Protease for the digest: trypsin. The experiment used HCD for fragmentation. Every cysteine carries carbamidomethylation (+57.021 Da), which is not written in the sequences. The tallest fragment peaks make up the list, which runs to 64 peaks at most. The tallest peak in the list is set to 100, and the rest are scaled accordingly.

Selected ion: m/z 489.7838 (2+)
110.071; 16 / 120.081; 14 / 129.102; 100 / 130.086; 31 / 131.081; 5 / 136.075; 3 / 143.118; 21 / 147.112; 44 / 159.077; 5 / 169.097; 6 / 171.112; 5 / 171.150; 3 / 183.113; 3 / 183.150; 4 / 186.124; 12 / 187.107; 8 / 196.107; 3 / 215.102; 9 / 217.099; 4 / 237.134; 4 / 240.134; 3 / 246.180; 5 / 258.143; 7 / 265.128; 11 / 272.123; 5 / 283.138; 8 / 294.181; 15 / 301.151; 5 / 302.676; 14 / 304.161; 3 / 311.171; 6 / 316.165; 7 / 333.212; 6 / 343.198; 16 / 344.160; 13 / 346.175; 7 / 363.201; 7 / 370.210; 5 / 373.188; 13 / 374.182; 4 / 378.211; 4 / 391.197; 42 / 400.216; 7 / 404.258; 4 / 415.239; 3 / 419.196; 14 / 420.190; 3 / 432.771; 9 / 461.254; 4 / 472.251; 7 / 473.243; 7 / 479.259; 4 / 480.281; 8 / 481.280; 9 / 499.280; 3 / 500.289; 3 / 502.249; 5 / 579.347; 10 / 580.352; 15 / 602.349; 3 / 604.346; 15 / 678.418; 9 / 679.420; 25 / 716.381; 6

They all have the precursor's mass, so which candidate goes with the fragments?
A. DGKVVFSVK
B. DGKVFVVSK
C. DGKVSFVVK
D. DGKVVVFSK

Choice A, DGKVVFSVK.

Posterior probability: 99%
Matched peaks: 120.081 is immonium F, 129.102 is y1-H2O, 130.086 is y1-NH3, 147.112 is y1, 246.180 is y2, 283.138 is b3-H2O, 301.151 is b3, 333.212 is y3, 400.216 is b4, 480.281 is y4, 499.280 is b5, 579.347 is y5, 678.418 is y6